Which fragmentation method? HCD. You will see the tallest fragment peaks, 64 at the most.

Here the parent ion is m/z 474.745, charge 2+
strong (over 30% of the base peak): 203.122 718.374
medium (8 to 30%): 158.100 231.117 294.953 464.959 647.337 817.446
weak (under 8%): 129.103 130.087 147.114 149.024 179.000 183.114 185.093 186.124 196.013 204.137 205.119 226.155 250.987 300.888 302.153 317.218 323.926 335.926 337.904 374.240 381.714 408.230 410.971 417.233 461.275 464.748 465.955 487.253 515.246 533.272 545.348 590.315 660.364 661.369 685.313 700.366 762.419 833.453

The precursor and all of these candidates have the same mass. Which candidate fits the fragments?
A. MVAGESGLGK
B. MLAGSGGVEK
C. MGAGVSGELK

MVAGESGLGK, choice A.

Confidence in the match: very strong, 99%
What each peak is: 147.114 [y1] | 204.137 [y2] | 317.218 [y3] | 374.240 [y4] | 461.275 [y5] | 590.315 [y6] | 647.337 [y7] | 718.374 [y8] | 817.446 [y9] | 231.117 [b2] | 302.153 [b3] | 129.103 [y1-H2O] | 130.087 [y1-NH3] | 186.124 [y2-H2O] | 700.366 [y8-H2O] | 203.122 [a2]